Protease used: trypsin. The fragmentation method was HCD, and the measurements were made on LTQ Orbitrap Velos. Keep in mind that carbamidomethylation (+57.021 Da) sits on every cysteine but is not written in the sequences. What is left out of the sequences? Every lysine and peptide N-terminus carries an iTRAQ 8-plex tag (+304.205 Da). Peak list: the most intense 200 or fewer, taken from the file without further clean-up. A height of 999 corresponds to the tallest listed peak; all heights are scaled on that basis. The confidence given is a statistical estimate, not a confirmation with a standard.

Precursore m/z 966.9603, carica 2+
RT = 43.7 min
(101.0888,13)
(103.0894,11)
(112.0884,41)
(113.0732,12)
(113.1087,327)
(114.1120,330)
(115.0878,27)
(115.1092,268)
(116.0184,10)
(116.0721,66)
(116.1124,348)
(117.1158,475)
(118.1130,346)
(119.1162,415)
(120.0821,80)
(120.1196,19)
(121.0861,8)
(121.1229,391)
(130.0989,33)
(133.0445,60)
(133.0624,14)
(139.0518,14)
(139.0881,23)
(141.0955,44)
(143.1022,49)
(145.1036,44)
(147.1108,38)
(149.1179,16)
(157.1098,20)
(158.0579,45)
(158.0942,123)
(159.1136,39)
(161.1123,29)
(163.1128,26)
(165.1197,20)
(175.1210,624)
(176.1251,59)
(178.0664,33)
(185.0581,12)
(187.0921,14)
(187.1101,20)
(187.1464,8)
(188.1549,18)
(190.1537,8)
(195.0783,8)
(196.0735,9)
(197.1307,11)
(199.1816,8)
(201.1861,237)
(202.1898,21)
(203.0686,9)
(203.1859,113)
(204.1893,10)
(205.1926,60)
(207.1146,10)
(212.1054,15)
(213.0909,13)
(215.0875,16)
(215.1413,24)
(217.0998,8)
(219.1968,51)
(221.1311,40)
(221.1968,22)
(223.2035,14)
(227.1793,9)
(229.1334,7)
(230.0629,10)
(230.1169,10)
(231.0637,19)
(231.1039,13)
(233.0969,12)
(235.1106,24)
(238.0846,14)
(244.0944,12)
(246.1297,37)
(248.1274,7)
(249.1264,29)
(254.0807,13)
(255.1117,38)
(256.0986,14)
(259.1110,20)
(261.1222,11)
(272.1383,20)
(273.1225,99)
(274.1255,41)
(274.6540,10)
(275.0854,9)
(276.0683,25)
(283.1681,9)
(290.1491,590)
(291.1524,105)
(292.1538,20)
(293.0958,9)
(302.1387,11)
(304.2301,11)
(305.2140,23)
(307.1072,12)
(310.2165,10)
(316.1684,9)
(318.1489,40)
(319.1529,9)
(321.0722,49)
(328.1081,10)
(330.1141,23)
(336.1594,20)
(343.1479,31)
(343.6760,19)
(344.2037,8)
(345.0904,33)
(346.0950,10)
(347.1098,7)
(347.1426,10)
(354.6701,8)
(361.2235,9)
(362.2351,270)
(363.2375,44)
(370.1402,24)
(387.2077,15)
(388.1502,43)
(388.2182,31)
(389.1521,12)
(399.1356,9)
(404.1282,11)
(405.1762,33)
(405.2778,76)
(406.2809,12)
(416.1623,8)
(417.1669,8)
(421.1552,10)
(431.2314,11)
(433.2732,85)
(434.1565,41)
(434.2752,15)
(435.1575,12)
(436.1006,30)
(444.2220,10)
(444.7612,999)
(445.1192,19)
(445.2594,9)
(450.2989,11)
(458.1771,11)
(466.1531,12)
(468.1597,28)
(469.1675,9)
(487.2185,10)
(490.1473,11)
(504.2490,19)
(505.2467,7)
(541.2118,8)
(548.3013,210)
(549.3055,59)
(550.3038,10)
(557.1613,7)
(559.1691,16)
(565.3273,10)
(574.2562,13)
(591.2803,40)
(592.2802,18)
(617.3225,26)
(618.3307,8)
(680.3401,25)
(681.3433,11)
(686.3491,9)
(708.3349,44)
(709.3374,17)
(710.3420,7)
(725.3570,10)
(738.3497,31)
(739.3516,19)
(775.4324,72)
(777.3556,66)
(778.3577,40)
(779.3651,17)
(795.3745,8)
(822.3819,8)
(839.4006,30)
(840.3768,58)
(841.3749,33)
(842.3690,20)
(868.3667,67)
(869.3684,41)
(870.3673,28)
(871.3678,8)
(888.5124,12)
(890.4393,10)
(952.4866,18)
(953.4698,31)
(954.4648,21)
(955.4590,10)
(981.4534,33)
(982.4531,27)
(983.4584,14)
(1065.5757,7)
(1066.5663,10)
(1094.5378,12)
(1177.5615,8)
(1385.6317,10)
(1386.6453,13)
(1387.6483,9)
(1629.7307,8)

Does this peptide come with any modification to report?
No, none.

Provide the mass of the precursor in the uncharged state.
Applying (m/z − 1.00728) × 2 yields 1931.906 Da.

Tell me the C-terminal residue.
Arginine, R.

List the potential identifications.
{"GADCCLLTFSVDDR": 0.99}

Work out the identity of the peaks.
112.0884 imm(R-NH3), 113.1087 reporter, 114.1120 reporter, 115.1092 reporter, 116.1124 reporter, 117.1158 reporter, 118.1130 reporter, 119.1162 reporter, 120.1196 reporter, 121.1229 reporter, 133.0445 imm(C(cam)), 157.1098 y1-H2O, 158.0942 y1-NH3, 159.1136 int(SV-CO), 175.1210 y1, 176.1251 y1 isotope, 187.1101 int(SV), 187.1464 int(LT-CO), 197.1307 int(LT-H2O), 199.1816 int(LL-CO), 203.0686 int(DD-CO), 207.1146 int(FS-CO), 215.1413 int(LT), 217.0998 int(FS-H2O), 221.1311 int(TF-CO), 227.1793 int(LL), 231.0637 int(DD), 235.1106 int(FS), 246.1297 int(CL-CO), 249.1264 int(TF), 272.1383 y2-H2O, 273.1225 y2-NH3, 274.1255 int(CL), 276.0683 int(DC), 290.1491 y2, 291.1524 y2 isotope, 292.1538 y2 2nd isotope, 302.1387 int(SVD), 305.2140 intact tag, 318.1489 int(TFS-H2O), 319.1529 int(TFS-H2O) isotope, 321.0722 int(CC), 336.1594 int(TFS), 347.1098 int(ADC), 362.2351 b1, 363.2375 b1 isotope, 387.2077 int(CLL), 388.1502 y3-NH3, 389.1521 y3-NH3 isotope, 405.1762 y3, 405.2778 a2, 406.2809 a2 isotope, 417.1669 int(SVDD), 433.2732 b2, 434.1565 int(CCL), 434.2752 b2 isotope, 435.1575 int(CCL) isotope, 436.1006 int(DCC), 487.2185 y4-NH3, 504.2490 y4, 505.2467 y4 isotope, 548.3013 b3, 549.3055 b3 isotope, 550.3038 b3 2nd isotope, 574.2562 y5-NH3, 591.2803 y5, 592.2802 y5 isotope, 680.3401 a4, 681.3433 a4 isotope, 708.3349 b4, 709.3374 b4 isotope, 710.3420 b4 2nd isotope, 738.3497 y6, 739.3516 y6 isotope, 777.3556 y13-H2O^2+, 839.4006 y7, 840.3768 a5, 841.3749 a5 isotope, 842.3690 a5 2nd isotope, 868.3667 b5, 869.3684 b5 isotope, 870.3673 b5 2nd isotope, 871.3678 b5 3rd isotope, 952.4866 y8, 953.4698 a6, 954.4648 a6 isotope, 955.4590 a6 2nd isotope, 981.4534 b6, 982.4531 b6 isotope, 983.4584 b6 2nd isotope, 1065.5757 y9, 1094.5378 b7, 1385.6317 y11, 1386.6453 y11 isotope, 1387.6483 y11 2nd isotope

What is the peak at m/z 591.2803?
The signal at m/z 591.2803 corresponds to y5, namely the last 5 residues (SVDDR), charge 1+.

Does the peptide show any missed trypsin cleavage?
The peptide contains none.